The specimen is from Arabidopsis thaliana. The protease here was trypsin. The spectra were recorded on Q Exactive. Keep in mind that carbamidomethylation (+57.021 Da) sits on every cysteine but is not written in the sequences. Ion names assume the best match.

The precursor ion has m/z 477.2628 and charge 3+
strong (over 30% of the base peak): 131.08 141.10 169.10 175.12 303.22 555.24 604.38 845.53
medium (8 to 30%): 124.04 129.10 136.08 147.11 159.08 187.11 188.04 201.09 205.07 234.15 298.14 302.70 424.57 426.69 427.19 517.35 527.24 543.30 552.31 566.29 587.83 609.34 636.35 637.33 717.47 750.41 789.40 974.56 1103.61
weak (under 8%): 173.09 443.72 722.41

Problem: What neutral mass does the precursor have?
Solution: First m/z − 1.00728, then × 3: 1428.767 Da.

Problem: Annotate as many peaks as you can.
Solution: 131.08 a2; 141.10 AP-28 internal; 159.08 b2; 169.10 AP internal; 173.09 AE-28 internal; 175.12 y1; 201.09 AE internal; 298.14 PAE internal; 302.70 y5^2+; 303.22 y2; 424.57 y12^3+; 427.19 PAEE internal; 517.35 y4; 543.30 y10-18^2+; 552.31 y10^2+; 587.83 y11^2+; 604.38 y5; 636.35 y12^2+; 717.47 y6; 845.53 y8; 974.56 y9; 1103.61 y10

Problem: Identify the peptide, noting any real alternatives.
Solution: SAPAEEGAISTLKR
Certainty: confident